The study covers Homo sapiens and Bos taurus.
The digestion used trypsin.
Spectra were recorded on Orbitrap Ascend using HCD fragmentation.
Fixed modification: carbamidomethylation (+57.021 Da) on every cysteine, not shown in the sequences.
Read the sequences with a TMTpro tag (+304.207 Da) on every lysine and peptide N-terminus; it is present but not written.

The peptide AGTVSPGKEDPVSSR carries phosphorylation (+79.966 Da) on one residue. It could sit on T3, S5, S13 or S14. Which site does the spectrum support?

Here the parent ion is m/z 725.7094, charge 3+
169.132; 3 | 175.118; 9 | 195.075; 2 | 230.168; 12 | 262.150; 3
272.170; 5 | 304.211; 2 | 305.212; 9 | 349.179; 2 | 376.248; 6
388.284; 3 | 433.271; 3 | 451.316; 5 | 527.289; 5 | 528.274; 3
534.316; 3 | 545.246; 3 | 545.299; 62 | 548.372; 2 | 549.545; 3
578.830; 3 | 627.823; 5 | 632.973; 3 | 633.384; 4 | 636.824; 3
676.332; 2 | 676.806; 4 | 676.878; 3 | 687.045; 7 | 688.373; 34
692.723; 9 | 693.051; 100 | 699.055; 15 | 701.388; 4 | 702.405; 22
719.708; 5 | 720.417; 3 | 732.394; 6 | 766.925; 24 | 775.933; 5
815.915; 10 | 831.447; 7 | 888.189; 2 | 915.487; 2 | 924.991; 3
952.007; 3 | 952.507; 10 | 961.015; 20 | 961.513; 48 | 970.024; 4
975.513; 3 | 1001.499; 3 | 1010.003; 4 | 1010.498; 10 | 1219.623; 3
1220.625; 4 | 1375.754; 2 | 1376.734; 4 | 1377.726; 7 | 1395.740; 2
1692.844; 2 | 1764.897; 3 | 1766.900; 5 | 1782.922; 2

For b(3) at 534.316 and b(4) at 633.384, S5 gives a match and placement on T3 gives none. The site that agrees with y(5) at 545.299, y(10) 2+ at 688.373 and b(10) 2+ at 815.915 is S5 and not S13. Checked against y(5) at 545.299, y(10) 2+ at 688.373 and b(10) 2+ at 815.915: S5 fits, no fit for S14. The modification is assigned to S5: AGTVS(+79.97)PGKEDPVSSR.

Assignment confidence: near certain
Peak labels:
y(1) 175.12
y(2) 262.15
y(3) 349.18
y(5) 545.30
y(10) 2+ 688.37
b(1) 376.25
b(2) 433.27
b(3) 534.32
b(4) 633.38
b(10) 2+ 815.92
y(5)-H2O 527.29
y(5)-NH3 528.27
b(5)-H3PO4 702.41
b(10)-H3PO4 2+ 766.93
prec-H3PO4 3+ 693.05
prec-H2O 3+ 719.71
internal PGKED 831.45
intact tag 305.21